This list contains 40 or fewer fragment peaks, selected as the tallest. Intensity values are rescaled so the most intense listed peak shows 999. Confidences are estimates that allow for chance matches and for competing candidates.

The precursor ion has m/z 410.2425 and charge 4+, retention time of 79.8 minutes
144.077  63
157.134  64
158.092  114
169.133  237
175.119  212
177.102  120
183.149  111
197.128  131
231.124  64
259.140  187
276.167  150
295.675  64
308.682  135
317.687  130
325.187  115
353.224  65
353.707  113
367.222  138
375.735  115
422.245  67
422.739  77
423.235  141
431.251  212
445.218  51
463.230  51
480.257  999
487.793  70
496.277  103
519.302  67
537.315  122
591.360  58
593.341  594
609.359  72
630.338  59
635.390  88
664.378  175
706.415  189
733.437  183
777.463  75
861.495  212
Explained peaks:
* 175.119 = y1
* 276.167 = y2
* 423.235 = y3
* 480.257 = y4
* 593.341 = y5
* 664.378 = y6
* 777.463 = y7
* 537.315 = b5
* 317.687 = b6^2
* 733.437 = b7
* 367.222 = b7^2
* 861.495 = b8
* 431.251 = b8^2
* 487.793 = b9^2
* 158.092 = y1-17
* 259.140 = y2-17
* 463.230 = y4-17
* 519.302 = b5-18
* 308.682 = b6-18^2
* 422.245 = b8-18^2
* 422.739 = b8-17^2
* 169.133 = internal-PV-28
* 197.128 = internal-PV
* 325.187 = internal-PVQ
Sequence: KHGLTPVQLALGFTR
Confidence: confident
Formula: C75H124N22O19; Monoisotopic mass: 1636.9413 Da; Share of listed intensity explained: 77%; Backbone bonds with an ion: 10 of 14; Taxon: Cajanus cajan; Order not shown by the fragments: K1-T5

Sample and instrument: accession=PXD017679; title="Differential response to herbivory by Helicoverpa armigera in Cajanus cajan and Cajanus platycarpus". Sample species: Cajanus cajan. The sample: material: leaf. The protease used was trypsin. Source instrument: Q Exactive HF.